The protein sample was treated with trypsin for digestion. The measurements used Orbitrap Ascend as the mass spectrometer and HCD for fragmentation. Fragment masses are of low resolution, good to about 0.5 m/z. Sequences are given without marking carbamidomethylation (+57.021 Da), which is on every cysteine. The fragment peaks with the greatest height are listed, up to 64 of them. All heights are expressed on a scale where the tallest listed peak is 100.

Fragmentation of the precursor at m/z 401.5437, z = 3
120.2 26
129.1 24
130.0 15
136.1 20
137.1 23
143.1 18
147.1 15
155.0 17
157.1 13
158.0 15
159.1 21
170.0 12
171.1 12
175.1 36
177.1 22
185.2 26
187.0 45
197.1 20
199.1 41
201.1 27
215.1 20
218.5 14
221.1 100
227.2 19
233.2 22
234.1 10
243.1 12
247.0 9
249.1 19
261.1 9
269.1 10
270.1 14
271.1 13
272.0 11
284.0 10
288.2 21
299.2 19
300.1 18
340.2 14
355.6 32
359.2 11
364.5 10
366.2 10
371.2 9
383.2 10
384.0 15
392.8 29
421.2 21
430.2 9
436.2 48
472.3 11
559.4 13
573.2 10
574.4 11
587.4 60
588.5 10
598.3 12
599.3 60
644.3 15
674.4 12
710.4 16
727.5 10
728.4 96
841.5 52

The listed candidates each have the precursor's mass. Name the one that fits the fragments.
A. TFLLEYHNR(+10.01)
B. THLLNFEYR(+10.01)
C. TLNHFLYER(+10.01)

(A)

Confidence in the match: 99%
Assigned peaks: 185.2 -> y1, 299.2 -> y2, 436.2 -> y3, 599.3 -> y4, 728.4 -> y5, 841.5 -> y6, 421.2 -> y6 2+, 249.1 -> b2, 221.1 -> a2, 120.2 -> immonium F, 136.1 -> immonium Y